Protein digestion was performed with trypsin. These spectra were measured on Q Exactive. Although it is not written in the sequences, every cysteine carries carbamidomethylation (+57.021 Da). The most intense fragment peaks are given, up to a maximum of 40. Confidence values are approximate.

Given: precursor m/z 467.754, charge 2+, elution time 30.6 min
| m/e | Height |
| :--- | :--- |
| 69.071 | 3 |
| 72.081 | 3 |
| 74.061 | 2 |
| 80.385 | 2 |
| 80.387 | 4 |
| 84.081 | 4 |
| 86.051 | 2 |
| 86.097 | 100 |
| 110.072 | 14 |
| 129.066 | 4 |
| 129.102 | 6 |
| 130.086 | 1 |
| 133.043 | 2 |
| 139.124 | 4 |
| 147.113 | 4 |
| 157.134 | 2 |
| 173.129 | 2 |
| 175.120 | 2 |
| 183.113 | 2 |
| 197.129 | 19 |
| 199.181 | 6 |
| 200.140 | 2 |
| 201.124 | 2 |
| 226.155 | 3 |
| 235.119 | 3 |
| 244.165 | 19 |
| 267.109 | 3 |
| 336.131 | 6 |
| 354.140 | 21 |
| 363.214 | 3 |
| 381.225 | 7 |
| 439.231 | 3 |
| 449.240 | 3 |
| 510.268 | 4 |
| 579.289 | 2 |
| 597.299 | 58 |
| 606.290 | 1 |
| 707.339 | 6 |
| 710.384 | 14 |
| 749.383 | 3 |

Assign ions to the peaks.
147.113 → y1 +K
244.165 → y2 +P
381.225 → y3 +H
510.268 → y4 +E
597.299 → y5 +S
710.384 → y6 +I
129.102 → y1-H2O
130.086 → y1-NH3
226.155 → y2-H2O
363.214 → y3-H2O
579.289 → y5-H2O
197.129 → a2
173.129 → IS-CO internal
183.113 → IS-H2O internal
201.124 → IS internal
235.119 → HP internal
267.109 → EH internal
336.131 → SEH-H2O internal
354.140 → SEH internal
84.081 → imm K-NH3
86.097 → imm L/I
110.072 → imm H

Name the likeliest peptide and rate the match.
{"[Gln->pyro-Glu]-QIISEHPK": "almost certain"}

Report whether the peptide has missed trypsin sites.
There are none.

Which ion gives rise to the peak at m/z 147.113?
The identity of the m/z 147.113 peak is y1: the last residue (K), charge 1+.